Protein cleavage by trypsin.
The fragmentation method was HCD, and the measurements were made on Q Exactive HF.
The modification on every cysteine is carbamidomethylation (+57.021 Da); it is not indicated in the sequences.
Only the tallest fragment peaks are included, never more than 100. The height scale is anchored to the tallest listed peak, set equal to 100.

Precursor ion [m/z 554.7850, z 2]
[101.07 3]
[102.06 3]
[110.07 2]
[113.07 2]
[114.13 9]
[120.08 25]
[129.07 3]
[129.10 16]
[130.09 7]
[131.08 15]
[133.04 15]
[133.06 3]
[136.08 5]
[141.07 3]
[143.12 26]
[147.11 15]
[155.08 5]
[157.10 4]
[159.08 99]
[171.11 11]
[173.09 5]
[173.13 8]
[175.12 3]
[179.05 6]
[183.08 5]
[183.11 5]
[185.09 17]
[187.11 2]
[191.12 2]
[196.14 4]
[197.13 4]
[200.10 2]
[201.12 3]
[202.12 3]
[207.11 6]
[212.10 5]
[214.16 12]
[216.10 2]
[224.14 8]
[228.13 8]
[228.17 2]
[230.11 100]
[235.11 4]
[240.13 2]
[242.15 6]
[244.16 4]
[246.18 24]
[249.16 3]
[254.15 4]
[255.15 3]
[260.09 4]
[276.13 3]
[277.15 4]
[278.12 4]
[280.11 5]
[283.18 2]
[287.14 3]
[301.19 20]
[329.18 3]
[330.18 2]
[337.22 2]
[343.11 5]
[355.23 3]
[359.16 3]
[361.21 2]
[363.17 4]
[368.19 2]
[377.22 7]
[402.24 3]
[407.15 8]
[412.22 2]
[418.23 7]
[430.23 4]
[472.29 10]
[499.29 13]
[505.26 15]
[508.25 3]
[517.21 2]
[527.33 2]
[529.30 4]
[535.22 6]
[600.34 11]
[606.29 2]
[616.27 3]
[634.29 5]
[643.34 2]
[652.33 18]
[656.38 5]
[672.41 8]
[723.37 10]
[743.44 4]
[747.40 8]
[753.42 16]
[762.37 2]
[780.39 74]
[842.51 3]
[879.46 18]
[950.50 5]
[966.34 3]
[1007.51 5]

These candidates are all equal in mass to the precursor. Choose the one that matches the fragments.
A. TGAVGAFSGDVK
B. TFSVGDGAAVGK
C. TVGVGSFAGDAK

Answer: A, TGAVGAFSGDVK.

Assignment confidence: confident, 99%
What each peak is: 147.11 -> y1, 246.18 -> y2, 361.21 -> y3, 418.23 -> y4, 505.26 -> y5, 652.33 -> y6, 723.37 -> y7, 780.39 -> y8, 879.46 -> y9, 950.50 -> y10, 1007.51 -> y11, 159.08 -> b2, 230.11 -> b3, 329.18 -> b4, 129.10 -> y1-18, 130.09 -> y1-17, 228.17 -> y2-18, 141.07 -> b2-18, 212.10 -> b3-18, 368.19 -> b5-18, 131.08 -> a2, 202.12 -> a3, 301.19 -> a4, 101.07 -> GA-28 internal, 129.07 -> GA internal, 143.12 -> AV-28 internal, 157.10 -> VG internal, 171.11 -> AV internal, 207.11 -> FS-28 internal, 228.13 -> GAV internal, 235.11 -> FS internal, 260.09 -> SGD internal, 276.13 -> GAF internal, 359.16 -> SGDV internal, 363.17 -> GAFS internal, 407.15 -> FSGD internal, 120.08 -> immonium F